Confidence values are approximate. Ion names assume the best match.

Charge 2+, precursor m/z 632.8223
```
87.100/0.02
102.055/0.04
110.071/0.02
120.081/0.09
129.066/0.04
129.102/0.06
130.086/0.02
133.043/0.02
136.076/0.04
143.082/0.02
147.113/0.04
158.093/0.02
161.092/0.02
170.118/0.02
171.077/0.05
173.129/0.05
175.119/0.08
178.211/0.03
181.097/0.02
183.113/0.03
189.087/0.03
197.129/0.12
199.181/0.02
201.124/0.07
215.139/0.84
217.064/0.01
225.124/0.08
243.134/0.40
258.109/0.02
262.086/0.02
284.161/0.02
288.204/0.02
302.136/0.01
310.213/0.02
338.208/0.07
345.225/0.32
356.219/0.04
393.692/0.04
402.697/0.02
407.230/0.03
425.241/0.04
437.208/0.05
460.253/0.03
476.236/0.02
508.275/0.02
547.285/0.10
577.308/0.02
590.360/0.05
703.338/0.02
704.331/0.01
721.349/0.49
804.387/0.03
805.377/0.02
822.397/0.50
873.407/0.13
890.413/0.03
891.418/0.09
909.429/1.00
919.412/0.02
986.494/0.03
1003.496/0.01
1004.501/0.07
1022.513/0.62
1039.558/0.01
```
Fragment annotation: nothing assigned
Putative IDs: no confident match

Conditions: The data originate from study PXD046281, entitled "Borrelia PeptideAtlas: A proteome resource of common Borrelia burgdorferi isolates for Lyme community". Organism(s): Borreliella burgdorferi. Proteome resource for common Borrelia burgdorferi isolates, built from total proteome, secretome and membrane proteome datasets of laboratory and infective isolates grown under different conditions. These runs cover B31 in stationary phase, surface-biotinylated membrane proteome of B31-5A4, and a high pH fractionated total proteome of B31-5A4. Sample conditions: run type: fraction series; strain: B31-5A4; extract: total proteome, high pH reversed-phase fractionation; fraction: fraction 6.